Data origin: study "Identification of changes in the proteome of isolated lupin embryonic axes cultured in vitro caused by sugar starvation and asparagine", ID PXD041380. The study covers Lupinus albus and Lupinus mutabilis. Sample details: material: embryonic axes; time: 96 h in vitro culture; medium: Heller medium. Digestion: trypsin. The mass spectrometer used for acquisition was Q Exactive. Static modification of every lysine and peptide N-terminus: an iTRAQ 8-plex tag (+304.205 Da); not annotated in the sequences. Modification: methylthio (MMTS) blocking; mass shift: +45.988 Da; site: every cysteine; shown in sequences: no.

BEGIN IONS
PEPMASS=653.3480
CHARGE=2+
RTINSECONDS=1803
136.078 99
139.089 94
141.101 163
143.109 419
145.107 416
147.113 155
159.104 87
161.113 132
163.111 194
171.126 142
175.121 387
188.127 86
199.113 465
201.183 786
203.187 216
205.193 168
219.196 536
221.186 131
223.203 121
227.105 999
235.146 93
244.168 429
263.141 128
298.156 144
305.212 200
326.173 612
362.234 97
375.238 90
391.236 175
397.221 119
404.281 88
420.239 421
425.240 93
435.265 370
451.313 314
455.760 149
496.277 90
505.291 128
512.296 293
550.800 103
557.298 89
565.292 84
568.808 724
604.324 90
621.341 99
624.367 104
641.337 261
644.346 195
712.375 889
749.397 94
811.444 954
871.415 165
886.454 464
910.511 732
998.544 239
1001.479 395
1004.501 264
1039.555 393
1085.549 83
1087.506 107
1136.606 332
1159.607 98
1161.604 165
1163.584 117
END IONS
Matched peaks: 175.121 [y1+], 305.212 [whole tag], 420.239 [b1+], 435.265 [y3+], 557.298 [b2+], 621.341 [y5+], 644.346 [parent-H2O++], 749.397 [y6+], 871.415 [b5+], 886.454 [y7+], 1001.479 [b6-NH3+]
Sequence: DHQADFLR [very high, 99%]
Molecular formula: C50[13C]7H88N17[15N]O17
Error: +2.6 ppm
Explained intensity: 17%
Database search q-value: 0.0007